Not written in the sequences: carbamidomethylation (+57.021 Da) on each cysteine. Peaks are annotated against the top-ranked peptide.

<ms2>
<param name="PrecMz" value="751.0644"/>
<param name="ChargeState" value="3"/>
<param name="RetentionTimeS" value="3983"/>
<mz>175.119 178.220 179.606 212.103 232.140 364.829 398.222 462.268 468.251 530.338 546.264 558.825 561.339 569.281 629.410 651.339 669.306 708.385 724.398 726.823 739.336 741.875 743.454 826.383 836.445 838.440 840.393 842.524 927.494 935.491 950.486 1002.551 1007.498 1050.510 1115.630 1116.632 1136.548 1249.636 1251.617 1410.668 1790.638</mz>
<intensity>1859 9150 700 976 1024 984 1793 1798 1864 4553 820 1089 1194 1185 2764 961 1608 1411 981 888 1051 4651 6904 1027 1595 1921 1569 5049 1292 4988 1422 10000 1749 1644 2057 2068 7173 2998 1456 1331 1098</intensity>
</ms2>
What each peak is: 175.119 -> y(1) +R | 530.338 -> y(3) +LK(gg) | 629.410 -> y(4) +V | 743.454 -> y(5) +N | 842.524 -> y(6) +V | 1002.551 -> y(7) +C | 1115.630 -> y(8) +I | 927.494 -> y(16)^2+ | 398.222 -> b(3) +IFH | 708.385 -> b(6) +PNV | 836.445 -> b(8) +GA | 950.486 -> b(9) +N | 1007.498 -> b(10) +G | 1136.548 -> b(11) +E | 1249.636 -> b(12) +I | 212.103 -> internal PN | 1116.632 -> y(8) iso1
Proposed peptide: IFHPNVGANGEICVNVLK(gg)R
Conf.: confident
Monoisotopic mass: 2250.1692 Da | Bonds covered: 12 of 18 | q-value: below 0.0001 | Neutral mass: 2250.171 Da | Residues whose order the peaks leave open: I1-H3, P4-V6, G7-A8, L17-K18
Probable second peptide in the scan: HGGYKPSDEHKTDLNPDNLQGGDDLDPNYVLSSR, charge 5, m/z 751.55; its peaks: 462.268 -> y(4) | 561.339 -> y(5) | 724.398 -> y(6) | 838.440 -> y(7) | 935.491 -> y(8)

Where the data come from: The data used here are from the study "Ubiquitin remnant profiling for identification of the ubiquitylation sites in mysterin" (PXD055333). Taxonomy: Homo sapiens. Experimental condition: strain: HEK293T; material: cells; genotype: mysterin wild type overexpression; extract: K-ε-GG ubiquitin remnant peptide enrichment. Protein cleavage by trypsin. Tandem mass spectra were obtained on Orbitrap Fusion Lumos by means of HCD fragmentation.